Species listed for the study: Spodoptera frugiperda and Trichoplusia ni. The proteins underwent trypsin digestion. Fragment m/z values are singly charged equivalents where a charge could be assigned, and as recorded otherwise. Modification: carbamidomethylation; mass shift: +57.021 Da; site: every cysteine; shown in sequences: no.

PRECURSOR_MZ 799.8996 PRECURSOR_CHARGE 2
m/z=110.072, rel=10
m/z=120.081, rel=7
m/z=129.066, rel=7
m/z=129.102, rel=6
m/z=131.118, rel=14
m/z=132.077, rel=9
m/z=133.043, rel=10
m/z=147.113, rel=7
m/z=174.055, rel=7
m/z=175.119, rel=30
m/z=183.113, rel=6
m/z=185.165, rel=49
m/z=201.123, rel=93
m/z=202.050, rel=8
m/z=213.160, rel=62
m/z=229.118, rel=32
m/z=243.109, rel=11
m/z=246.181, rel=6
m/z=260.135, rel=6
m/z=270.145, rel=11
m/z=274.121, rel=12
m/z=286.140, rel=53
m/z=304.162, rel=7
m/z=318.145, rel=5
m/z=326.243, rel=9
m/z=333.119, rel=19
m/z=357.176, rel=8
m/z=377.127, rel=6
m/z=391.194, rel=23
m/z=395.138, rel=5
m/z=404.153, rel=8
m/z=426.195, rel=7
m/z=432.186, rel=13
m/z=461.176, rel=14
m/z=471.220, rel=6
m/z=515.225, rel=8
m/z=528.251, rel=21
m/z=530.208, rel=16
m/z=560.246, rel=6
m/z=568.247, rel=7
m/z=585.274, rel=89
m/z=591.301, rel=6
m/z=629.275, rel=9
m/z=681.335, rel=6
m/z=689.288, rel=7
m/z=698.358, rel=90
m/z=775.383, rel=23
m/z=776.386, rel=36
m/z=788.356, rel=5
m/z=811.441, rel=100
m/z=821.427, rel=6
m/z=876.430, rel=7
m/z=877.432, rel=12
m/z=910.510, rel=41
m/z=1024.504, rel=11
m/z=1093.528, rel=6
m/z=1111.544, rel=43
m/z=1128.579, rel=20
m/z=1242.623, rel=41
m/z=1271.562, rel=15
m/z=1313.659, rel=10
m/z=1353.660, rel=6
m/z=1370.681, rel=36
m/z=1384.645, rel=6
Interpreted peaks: {"175.12": "y1", "304.16": "y2", "391.19": "y3", "528.25": "y4", "585.27": "y5", "698.36": "y6", "811.44": "y7", "910.51": "y8", "1128.58": "y9", "1242.62": "y10", "1313.66": "y11", "1370.68": "y12", "229.12": "b2", "286.14": "b3", "357.18": "b4", "471.22": "b5", "689.29": "b6", "788.36": "b7", "568.25": "y5-NH3", "681.34": "y6-NH3", "1111.54": "y9-NH3", "1353.66": "y12-NH3", "201.12": "a2", "129.07": "internal GA", "185.17": "internal VI-CO", "213.16": "internal VI", "243.11": "internal GAN", "318.15": "internal W[Dioxidation]V", "326.24": "internal VIL", "333.12": "internal NW[Dioxidation]", "404.15": "internal ANW[Dioxidation]", "432.19": "internal NW[Dioxidation]V", "461.18": "internal GANW[Dioxidation]", "110.07": "Imm-H"}
Rank 1: DIGANW[Dioxidation]VILGHSER - 0.90
Chemical formula: C69H107N21O23
Precursor mass error: -0.1 ppm
Share of listed intensity explained: 77%
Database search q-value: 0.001
Measured neutral mass: 1597.785 Da
Order not fixed by the main ion series: D1-I2